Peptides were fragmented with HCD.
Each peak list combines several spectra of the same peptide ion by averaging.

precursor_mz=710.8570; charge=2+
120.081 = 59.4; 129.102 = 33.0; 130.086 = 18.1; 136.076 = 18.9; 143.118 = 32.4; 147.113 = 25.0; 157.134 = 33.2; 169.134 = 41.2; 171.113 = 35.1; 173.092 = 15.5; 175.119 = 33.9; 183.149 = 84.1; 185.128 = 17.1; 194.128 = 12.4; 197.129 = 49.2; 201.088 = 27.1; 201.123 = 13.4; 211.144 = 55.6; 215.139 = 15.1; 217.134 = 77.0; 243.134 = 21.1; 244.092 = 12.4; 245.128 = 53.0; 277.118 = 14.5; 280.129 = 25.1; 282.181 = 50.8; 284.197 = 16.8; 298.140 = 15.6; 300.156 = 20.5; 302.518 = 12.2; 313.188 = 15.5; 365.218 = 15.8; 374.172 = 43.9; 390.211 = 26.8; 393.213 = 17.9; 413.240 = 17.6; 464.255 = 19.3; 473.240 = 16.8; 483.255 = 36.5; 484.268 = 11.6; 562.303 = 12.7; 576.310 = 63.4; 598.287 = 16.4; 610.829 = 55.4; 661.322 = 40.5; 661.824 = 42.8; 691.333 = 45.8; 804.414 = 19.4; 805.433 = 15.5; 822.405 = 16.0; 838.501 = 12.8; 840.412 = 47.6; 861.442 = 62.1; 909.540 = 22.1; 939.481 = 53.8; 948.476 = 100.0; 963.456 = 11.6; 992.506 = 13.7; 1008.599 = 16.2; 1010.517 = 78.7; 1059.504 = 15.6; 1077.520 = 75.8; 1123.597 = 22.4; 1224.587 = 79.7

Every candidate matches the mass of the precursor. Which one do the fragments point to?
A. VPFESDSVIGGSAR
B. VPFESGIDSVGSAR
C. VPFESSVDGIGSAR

The answer is B. b and y ions matched to peaks: 9 for A, 11 for B and 9 for C.

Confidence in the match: 0.99
Fragment annotation: immonium F = 120.08, a2 = 169.13, y1 = 175.12, b2 = 197.13, int. PFE = 374.17, y4 = 390.21, b4 = 473.24, y6 = 576.31, y13^2+ = 661.32, y13^2+ isotope = 661.82, y7 = 691.33, y9 = 861.44, y10 = 948.48, y11-H2O = 1059.50, y11 = 1077.52, y12 = 1224.59